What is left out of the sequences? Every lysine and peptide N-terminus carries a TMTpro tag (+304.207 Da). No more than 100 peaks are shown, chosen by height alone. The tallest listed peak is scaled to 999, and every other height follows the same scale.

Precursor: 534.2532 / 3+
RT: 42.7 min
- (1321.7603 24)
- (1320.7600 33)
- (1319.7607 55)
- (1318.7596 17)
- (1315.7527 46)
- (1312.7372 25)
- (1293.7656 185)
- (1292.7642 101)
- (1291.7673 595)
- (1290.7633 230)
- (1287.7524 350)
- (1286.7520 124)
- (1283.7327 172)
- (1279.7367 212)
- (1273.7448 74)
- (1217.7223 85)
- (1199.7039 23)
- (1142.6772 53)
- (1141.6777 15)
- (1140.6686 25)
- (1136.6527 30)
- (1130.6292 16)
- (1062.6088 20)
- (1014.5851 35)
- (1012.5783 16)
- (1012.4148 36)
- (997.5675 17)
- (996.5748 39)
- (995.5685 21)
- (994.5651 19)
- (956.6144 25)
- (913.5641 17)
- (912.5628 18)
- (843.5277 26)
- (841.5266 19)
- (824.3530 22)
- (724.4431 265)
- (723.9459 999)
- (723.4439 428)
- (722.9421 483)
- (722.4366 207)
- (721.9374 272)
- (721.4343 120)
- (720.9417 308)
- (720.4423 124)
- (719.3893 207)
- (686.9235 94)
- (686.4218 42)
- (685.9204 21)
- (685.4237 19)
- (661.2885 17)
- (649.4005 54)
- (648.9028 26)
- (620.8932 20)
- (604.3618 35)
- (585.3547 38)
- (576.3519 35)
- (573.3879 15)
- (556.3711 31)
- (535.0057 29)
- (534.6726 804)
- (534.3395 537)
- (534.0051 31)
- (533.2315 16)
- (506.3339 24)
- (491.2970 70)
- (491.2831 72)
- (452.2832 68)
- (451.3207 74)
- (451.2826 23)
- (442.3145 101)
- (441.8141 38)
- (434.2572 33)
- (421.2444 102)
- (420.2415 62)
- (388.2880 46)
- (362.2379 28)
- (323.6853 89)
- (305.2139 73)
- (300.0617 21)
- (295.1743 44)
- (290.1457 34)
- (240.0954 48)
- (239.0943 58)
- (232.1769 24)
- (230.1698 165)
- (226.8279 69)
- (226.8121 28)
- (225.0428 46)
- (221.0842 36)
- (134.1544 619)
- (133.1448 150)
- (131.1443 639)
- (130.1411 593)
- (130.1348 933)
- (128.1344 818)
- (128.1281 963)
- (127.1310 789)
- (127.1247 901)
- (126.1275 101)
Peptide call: FHGMYQQDDR
Assignment confidence: 90%
Modifications: only the fixed ones
Elemental formula: C63[13C]7H102N18[15N]2O21S
Calculated mass: 1599.7425 Da
Backbone bonds with an ion: 6 of 9
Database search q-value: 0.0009
Measured neutral mass: 1599.738 Da
Order taken from the database: Q6-D8, D9-R10
Peak identities: 126.1275 tag reporter, 127.1247 tag reporter, 127.1310 tag reporter, 128.1281 tag reporter, 128.1344 tag reporter, 130.1348 tag reporter, 130.1411 tag reporter, 131.1443 tag reporter, 133.1448 tag reporter, 134.1544 tag reporter, 290.1457 y2, 295.1743 b2²⁺, 305.2139 cleaved tag, 323.6853 b3²⁺, 452.2832 b1, 661.2885 y5, 824.3530 y6, 1012.4148 y8

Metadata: Digestion protease: trypsin. The mass spectrometer was Orbitrap Fusion Lumos.